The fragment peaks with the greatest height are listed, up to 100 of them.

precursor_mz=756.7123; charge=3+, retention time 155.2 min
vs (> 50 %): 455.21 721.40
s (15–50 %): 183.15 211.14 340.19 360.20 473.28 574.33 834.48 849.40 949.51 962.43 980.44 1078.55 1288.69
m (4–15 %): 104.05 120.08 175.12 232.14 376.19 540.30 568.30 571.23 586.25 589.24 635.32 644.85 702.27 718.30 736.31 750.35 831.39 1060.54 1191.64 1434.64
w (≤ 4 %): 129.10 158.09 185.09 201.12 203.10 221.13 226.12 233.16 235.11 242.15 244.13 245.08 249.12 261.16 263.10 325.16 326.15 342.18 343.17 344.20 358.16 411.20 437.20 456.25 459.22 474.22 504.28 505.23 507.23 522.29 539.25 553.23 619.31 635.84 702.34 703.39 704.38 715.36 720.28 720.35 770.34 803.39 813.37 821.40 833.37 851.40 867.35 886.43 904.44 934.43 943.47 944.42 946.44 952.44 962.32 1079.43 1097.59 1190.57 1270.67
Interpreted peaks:
- y1+, 175.12
- y2+, 232.14
- y3+, 360.20
- y4+, 473.28
- y5+, 574.33
- y6+, 721.40
- y7+, 834.48
- y8+, 949.51
- y9+, 1078.55
- y10+, 1191.64
- y11+, 1288.69
- y11++, 644.85
- b4+, 474.22
- b5+, 589.24
- b6+, 736.31
- b7+, 849.40
- b8+, 980.44
- b9++, 539.25
- b10+, 1190.57
- b12+, 1434.64
- y1-NH3+, 158.09
- y3-NH3+, 343.17
- y4-NH3+, 456.25
- y6-H2O+, 703.39
- y6-NH3+, 704.38
- y9-H2O+, 1060.54
- y11-H2O+, 1270.67
- y11-H2O++, 635.84
- b5-H2O+, 571.23
- b6-H2O+, 718.30
- b7-H2O+, 831.39
- b8-H2O+, 962.43
- a2+, 203.10
- a7+, 821.40
- a8+, 952.44
- internal-PI-CO, 183.15
- internal-PI, 211.14
- internal-FT-CO, 221.13
- internal-FL-CO, 233.16
- internal-DF-CO, 235.11
- internal-IQ, 242.15
- internal-DK, 244.13
- internal-ED, 245.08
- internal-FT, 249.12
- internal-FL, 261.16
- internal-DF, 263.10
- internal-PIE, 340.19
- internal-LMP, 342.18
- internal-IED, 358.16
- internal-DFL, 376.19
- internal-PIED, 455.21
- internal-KDFL, 504.28
- internal-EDIF, 505.23
- internal-DFLM, 507.23
- internal-PIEDI, 568.30
- internal-PIEDIF, 715.36
- immonium M, 104.05
- immonium F, 120.08
Candidate sequences: {"ETDKDFLMPIEDIFTIQGR": "confident"}
Modifications: none | Backbone bonds with an ion: 15 of 18 | Neutral mass: 2267.115 Da | Residues the ladder does not order: E1-K4

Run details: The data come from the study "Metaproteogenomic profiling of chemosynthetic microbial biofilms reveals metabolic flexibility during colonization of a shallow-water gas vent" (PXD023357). Sample details: organism: microbial mat metagenome (Epsilon- and Gammaproteobacteria); material: filamentous microbial biofilm; setting: shallow-water marine gas vent, about 3 m depth; extract: total protein, Laemmli buffer and urea, in-gel trypsin digest; method: label-free nanoLC-MS/MS, C18, Q Exactive HF, data-dependent acquisition. Cleaved with trypsin.